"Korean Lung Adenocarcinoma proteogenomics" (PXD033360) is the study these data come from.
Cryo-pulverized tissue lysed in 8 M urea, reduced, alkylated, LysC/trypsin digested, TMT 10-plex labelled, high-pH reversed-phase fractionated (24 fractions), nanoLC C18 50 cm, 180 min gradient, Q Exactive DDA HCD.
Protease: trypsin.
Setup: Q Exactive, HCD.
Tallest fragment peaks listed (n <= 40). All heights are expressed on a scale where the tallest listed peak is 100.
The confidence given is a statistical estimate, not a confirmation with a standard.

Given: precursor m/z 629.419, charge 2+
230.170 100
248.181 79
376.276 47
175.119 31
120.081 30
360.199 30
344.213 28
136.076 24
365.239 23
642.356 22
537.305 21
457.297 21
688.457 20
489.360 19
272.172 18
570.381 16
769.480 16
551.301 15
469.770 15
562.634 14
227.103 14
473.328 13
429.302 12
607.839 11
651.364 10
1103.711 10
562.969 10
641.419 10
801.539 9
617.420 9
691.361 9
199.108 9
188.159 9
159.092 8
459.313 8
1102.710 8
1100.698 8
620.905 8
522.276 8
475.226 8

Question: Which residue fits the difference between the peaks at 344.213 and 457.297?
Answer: A residue mass of 113.084, that of leucine or isoleucine (L/I), matches the observed gap of 113.084.

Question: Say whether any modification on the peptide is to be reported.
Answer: Yes, the following: a TMT 6/10/11-plex tag on the N-terminus and a TMT 6/10/11-plex tag on K7.

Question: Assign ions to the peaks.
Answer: 376.276 = y1 | 489.360 = y2 | 617.420 = y3 | 688.457 = y4 | 801.539 = y5 | 344.213 = b1 | 457.297 = b2 | 570.381 = b3 | 641.419 = b4 | 769.480 = b5 | 429.302 = a2 | 620.905 = precursor-NH3++ | 230.170 = cleaved tag

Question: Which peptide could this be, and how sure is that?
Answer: [+229.1629]-NLLAQIK[+229.1629] [secure]

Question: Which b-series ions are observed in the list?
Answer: b1, b2, b3, b4 and b5.

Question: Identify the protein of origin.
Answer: Histone acetyltransferase KAT2A (KAT2A, Q92830), residues 739 to 745.

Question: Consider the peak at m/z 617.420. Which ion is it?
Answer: The signal at m/z 617.420 is annotated y3: the last 3 residues (QIK), charge 1+.